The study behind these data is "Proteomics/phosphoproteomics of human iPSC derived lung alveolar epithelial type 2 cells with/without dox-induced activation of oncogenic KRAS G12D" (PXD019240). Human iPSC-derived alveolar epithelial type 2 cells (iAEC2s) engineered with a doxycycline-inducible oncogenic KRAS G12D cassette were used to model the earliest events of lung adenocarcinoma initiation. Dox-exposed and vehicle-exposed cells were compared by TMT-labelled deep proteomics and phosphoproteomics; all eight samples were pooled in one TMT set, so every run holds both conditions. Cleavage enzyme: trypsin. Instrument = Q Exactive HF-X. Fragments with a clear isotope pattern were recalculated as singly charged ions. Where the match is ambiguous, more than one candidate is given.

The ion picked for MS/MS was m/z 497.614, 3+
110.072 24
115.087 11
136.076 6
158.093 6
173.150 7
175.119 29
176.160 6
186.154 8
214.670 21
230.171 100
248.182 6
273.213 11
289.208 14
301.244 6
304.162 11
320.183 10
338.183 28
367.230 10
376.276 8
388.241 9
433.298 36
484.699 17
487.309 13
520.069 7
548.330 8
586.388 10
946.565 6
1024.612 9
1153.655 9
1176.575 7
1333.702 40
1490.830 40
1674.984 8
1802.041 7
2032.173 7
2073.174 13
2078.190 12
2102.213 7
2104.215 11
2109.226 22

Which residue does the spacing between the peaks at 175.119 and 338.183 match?
Difference 163.064, in line with tyrosine (Y) (residue mass 163.063).

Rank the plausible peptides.
(+229.16)-HYHK(+229.16)EYR 98%

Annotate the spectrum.
110.072: H immonium; 136.076: Y immonium; 158.093: y1-NH3; 175.119: y1; 230.171: tag ion; 338.183: y2; 367.230: b1; 1024.612: b4; 1153.655: b5; 1490.830: precursor

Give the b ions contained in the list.
b1, b4 and b5.

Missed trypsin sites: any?
1 missed: after K4.